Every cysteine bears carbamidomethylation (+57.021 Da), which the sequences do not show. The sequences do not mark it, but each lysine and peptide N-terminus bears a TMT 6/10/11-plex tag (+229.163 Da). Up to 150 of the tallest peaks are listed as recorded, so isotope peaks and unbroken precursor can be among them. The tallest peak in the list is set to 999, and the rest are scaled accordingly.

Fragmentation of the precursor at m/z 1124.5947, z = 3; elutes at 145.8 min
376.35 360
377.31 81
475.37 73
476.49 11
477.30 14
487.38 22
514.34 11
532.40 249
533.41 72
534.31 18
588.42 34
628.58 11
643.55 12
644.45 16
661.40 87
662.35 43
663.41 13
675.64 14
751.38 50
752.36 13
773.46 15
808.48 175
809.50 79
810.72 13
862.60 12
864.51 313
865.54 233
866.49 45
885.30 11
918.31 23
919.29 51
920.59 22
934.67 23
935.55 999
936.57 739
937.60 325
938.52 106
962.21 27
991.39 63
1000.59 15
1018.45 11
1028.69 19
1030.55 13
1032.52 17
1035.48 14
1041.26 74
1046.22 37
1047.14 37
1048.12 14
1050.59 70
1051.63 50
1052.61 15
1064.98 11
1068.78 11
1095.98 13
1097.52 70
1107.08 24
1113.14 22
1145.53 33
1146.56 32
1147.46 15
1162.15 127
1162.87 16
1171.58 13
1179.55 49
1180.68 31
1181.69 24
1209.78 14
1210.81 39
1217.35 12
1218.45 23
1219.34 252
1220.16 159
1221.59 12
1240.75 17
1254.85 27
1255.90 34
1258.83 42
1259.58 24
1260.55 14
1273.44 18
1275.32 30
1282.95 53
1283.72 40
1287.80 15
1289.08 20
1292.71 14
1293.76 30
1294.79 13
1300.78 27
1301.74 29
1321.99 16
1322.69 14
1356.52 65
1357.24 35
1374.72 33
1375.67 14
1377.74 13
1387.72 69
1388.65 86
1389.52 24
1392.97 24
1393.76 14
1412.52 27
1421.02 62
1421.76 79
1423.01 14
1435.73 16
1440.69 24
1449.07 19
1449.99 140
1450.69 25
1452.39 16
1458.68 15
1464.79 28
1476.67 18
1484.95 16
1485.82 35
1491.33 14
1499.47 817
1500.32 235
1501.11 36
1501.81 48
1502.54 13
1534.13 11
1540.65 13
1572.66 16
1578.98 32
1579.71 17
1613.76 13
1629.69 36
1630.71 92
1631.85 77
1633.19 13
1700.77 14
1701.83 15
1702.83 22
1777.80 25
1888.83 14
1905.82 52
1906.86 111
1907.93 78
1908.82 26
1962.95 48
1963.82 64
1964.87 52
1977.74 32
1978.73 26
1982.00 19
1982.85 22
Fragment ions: 376.35 y1 +K; 475.37 y2 +V; 532.40 y3 +G; 661.40 y4 +E; 808.48 y5 +F; 1050.59 y7 +LE; 1219.34 y20^2; 1254.85 y21^2 +A; 487.38 b3 +GTV; 588.42 b4 +T; 751.38 b5 +Y; 864.51 b6 +I; 935.55 b7 +A; 1300.78 b11; 920.59 y6-NH3; 1962.95 b17-H2O; 377.31 y1 13C; 476.49 y2 13C; 533.41 y3 13C; 662.35 y4 13C; 752.36 b5 13C; 809.50 y5 13C; 936.57 b7 13C; 1051.63 y7 13C
Candidate: GTVTYIAPPGNYDTSDVVLELEFEGVK
Probability correct: 0.99
Modified residues: only the fixed ones
Monoisotopic mass: 3370.7590 Da
Mass error: +1.0 ppm
Intensity explained: 42%
Protein: V-type proton ATPase catalytic subunit A (ATP6V1A, P38606)
Protein positions: 174-200
Organism: Homo sapiens
Residues whose order the peaks leave open: G1-V3, P8-N11, Y12-E20, L21-E22

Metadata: Origin (species): Homo sapiens. Recorded for this sample: fraction: 2. Enzyme: trypsin. Note that the data were acquired on Orbitrap Fusion Lumos with CID fragmentation. Fragment masses are of low resolution, good to about 0.5 m/z.